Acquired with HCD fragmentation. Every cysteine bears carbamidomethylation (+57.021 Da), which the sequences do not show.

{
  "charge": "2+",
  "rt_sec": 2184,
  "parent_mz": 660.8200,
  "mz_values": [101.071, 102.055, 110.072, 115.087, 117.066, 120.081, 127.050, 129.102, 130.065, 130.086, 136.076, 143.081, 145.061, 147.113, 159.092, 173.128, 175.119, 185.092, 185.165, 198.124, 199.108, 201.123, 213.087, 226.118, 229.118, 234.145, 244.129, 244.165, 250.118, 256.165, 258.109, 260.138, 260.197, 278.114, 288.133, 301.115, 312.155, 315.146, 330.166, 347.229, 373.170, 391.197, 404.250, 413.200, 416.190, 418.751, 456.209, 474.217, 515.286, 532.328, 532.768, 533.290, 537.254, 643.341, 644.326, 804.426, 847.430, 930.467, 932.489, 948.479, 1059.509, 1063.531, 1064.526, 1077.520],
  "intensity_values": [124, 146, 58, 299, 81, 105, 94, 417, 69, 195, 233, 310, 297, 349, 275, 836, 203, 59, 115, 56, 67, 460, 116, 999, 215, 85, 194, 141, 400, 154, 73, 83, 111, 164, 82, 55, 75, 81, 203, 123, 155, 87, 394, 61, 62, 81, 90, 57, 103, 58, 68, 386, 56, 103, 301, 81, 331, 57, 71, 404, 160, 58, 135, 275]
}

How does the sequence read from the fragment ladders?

The precursor at m/z 660.8200 with charge 2+ has a neutral mass of 1319.625 Da.

The y-ion series, read from the C-terminus, with a start of 19.018 (water plus a proton):
y1 147.113: +128.095 = K
y2 260.197: +113.084 = L/I
y3 347.229: +87.032 = S
y4 404.250: +57.021 = G
y5 533.290: +129.040 = E
y7 847.430: +314.140 = a gap that could be Q + W
y8 948.479: +101.049 = T
y9 1077.520: +129.041 = E
Final y -> MH+: 243.11 = a gap that could be D + K, or G + W

Beginning at a proton (1.007), read the b ions from the N-terminus:
b? 145.061: +144.054 = a gap that could be G + S
b? 244.129: +99.068 = V
b? 373.170: +129.041 = E
b? 474.217: +101.047 = T

Combined: {144.054}VET{314.140}EGSLK. These steps give only the mass of each gap. Each L may be isoleucine.

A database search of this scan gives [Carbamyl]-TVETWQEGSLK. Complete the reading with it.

The gap of 144.054 is [Carbamyl]-T, calculated 144.053.
The gap of 314.140 is WQ, calculated 314.138.
The peptide's calculated mass is 1319.636 Da.

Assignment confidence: probable
Peak assignments:
147.113,y1 +K
260.197,y2 +L
347.229,y3 +S
404.250,y4 +G
533.290,y5 +E
847.430,y7 +WQ
948.479,y8 +T
1077.520,y9 +E
145.061,b1 +[Carbamyl]-T
244.129,b2 +V
373.170,b3 +E
474.217,b4 +T
129.102,y1-18
130.086,y1-17
515.286,y5-18
643.341,y6-18
644.326,y6-17
930.467,y8-18
1059.509,y9-18
226.118,b2-18
456.209,b4-18
117.066,a1
173.128,int SL-28
201.123,int SL
229.118,int VE
258.109,int QE
260.138,int TW-28
288.133,int TW
312.155,int VET-18
315.146,int WQ
330.166,int VET
416.190,int TWQ
101.071,imm. Q
102.055,imm. E
159.092,imm. W